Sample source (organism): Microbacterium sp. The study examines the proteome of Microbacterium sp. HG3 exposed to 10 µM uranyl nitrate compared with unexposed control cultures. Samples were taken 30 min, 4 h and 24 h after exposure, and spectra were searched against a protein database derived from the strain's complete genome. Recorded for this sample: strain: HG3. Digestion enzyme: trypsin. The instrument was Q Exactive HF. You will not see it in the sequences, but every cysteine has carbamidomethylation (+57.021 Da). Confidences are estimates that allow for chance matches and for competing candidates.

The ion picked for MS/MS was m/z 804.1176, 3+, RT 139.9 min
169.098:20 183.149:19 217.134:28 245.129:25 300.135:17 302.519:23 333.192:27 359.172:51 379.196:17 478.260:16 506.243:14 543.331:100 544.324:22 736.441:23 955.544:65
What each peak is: y2 +WK = 333.192, y4 +PL = 543.331, y8 = 955.544, b8 = 736.441, b4-NH3 = 379.196, b5-NH3 = 478.260, internal PA = 169.098, internal PF-CO = 217.134, internal PF = 245.129, internal PAM = 300.135, internal PFN = 359.172, internal PFNF = 506.243
Candidates: {"QPLGVVAAITPFNFPAMIPLWK": "60%"}
Precursor neutral mass: 2409.331 Da